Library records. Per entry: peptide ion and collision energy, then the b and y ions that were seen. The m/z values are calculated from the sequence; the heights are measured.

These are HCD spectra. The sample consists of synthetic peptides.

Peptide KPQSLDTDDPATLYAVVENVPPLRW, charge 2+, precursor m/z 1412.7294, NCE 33
205.097   3 y1
226.155   36 b2
354.214   31 b3
361.198   6 y2
441.246   12 b4
554.330   19 b5
571.335   11 y4
668.388   100 y5
767.456   9 y6
770.404   6 b7
881.499   16 y7
885.431   19 b8
1000.458   40 b9
1010.542   13 y8
1109.610   13 y9
1208.679   7 y10
1279.716   11 y11

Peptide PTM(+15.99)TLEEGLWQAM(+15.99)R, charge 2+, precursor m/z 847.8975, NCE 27
175.119   16 y1
199.108   14 b2
322.154   14 y2
346.143   40 b3
393.191   37 y3
447.191   35 b4
521.250   41 y4
560.275   30 b5
689.317   30 b6
707.329   61 y5
748.847   16 y12 2+
799.371   9 y13 2+
818.360   20 b7
820.413   19 y6
875.382   7 b8
877.435   83 y7
988.466   20 b9
1006.477   65 y8
1135.520   100 y9
1174.545   11 b10
1248.604   30 y10
1302.604   3 b11
1349.652   41 y11
1496.687   11 y12
1597.735   4 y13

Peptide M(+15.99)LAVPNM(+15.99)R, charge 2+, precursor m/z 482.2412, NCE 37
175.119   21 y1
261.127   100 b2
267.129   6 y4 2+
332.164   70 b3
436.197   6 y3
533.250   71 y4
632.318   22 y5
703.356   31 y6